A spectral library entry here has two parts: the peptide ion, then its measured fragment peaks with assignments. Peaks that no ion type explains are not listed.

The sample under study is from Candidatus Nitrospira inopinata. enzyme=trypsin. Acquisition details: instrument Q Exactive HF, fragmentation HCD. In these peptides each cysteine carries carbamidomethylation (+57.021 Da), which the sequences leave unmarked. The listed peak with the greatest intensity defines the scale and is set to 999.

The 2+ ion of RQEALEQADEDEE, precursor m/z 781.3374
130.050, 186 y1-H2O+
148.061, 376 y1+
187.072, 134 internal AD
217.082, 350 internal DE-CO
227.067, 168 internal DE-H2O
240.099, 146 internal QE-H2O
245.077, 964 internal DE
258.109, 94 internal QE
259.093, 674 y2-H2O+
277.104, 111 y2+
285.168, 92 b2+
298.104, 97 internal ADE-H2O
315.131, 73 internal QAD
316.115, 102 internal ADE
342.094, 119 internal DED-H2O
360.104, 280 internal DED
364.191, 129 b6++
374.120, 235 y3-H2O+
386.216, 55 a3+
392.131, 101 y3+
414.210, 232 b3+
428.221, 71 b7++
431.142, 134 internal ADED
444.173, 51 internal EQAD
457.252, 70 a4+
463.739, 60 b8++
485.248, 369 b4+
489.148, 85 internal DEDE
570.336, 276 a5+
598.332, 851 b5+
699.380, 173 a6+
710.347, 64 b6-NH3+
727.375, 999 b6+
827.437, 164 a7+
855.433, 722 b7+
898.476, 347 a8+
926.471, 512 b8+
1024.474, 103 b9-NH3+
1041.498, 768 b9+
1142.548, 113 a10+
1170.541, 369 b10+
1268.547, 67 b11-NH3+
1285.569, 500 b11+
1414.615, 85 b12+
Reliability: confident